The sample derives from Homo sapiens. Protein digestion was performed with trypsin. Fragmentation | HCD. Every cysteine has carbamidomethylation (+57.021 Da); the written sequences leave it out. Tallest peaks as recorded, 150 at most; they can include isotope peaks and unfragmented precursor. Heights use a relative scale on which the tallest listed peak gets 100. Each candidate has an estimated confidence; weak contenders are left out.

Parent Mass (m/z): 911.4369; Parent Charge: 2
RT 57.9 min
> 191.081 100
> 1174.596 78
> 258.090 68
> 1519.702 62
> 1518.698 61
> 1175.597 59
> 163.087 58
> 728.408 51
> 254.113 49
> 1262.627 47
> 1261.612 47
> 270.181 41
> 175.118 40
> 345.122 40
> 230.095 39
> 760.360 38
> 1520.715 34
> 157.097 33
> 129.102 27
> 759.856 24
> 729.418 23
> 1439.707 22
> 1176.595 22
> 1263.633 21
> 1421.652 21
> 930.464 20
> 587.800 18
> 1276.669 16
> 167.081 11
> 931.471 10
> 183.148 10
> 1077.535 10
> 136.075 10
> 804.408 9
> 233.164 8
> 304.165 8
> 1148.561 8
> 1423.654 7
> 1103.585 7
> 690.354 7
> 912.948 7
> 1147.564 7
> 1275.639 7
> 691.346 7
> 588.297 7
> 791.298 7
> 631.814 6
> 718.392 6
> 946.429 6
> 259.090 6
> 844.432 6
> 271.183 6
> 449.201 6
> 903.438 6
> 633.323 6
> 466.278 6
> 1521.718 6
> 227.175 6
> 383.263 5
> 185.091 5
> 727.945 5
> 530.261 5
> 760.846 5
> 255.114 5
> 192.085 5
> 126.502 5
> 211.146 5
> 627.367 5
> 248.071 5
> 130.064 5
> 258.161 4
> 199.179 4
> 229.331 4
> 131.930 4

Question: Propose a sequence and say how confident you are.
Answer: [Carbamyl]-FIPCSPFSDYVYKR
How sure: confident, 99%

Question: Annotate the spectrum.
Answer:
- b1, 191.081
- y9, 1174.596
- internal-PC, 258.090
- y12 iso1, 1519.702
- y12, 1518.698
- y9 iso1, 1175.597
- a1, 163.087
- y5, 728.408
- y10, 1261.612
- y1, 175.118
- internal-PCS, 345.122
- internal-PC-CO, 230.095
- y12^2 iso1, 760.360
- y12 iso2, 1520.715
- internal-SP-CO, 157.097
- y12^2, 759.856
- y5 iso1, 729.418
- y9 iso2, 1176.595
- y11, 1421.652
- y7, 930.464
- y9^2, 587.800
- internal-SP-H2O, 167.081
- y7 iso1, 931.471
- internal-IP-CO, 183.148
- y8, 1077.535
- imm(Y), 136.075
- b2, 304.165
- y9^2 iso1, 588.297
- y3, 466.278
- y12 iso3, 1521.718
- internal-SP, 185.091
- y8-H2O^2, 530.261
- b1 iso1, 192.085
- internal-IP, 211.146
- internal-CS, 248.071

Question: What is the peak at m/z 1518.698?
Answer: Identity of m/z 1518.698: y12 - the last 12 residues (PCSPFSDYVYKR), charge 1+.